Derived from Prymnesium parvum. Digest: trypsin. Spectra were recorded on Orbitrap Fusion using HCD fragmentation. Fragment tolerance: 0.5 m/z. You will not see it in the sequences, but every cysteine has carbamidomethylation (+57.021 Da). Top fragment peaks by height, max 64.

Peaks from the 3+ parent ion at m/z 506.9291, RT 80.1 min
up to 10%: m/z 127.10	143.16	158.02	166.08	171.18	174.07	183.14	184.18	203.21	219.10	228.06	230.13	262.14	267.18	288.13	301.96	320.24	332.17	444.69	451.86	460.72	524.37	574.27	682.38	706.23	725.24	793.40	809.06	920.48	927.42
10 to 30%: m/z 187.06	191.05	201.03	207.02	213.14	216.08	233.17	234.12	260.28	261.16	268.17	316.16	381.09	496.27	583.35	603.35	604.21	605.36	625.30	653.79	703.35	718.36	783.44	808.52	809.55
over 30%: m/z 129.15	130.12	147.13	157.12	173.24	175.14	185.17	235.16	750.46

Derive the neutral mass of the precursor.
Multiplying (m/z − 1.00728) by 3 gives a neutral mass of 1517.765 Da.

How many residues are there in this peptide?
Residue count: 14.

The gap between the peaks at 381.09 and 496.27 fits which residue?
Delta = 115.18; match: aspartate (D) (residue mass 115.03).

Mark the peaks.
147.13 y1 +K, 234.12 y2 +S, 381.09 y3 +F, 496.27 y4 +D, 583.35 y5 +S, 682.38 y6 +V, 783.44 y7 +T, 920.48 y8 +H, 460.72 y8++, 653.79 y12++, 703.35 y13++ +V, 213.14 b2 +LV, 129.15 y1-H2O, 130.12 y1-NH3, 451.86 y8-H2O++, 718.36 b7-H2O, 185.17 a2

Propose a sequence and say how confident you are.
1. LVSDLAHTVSDFSK (confidence 99%)

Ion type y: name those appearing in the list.
y1, y2, y3, y4, y5, y6, y7, y8, y12 and y13.

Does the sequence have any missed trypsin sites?
Zero.

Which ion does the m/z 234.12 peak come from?
Peak m/z 234.12 -> y2: the last 2 residues (SK), charge 1+.

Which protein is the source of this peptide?
Delta-1-pyrroline-5-carboxylate synthase (AB1Y20_023547, A0AB34JH16), residues 691 to 704.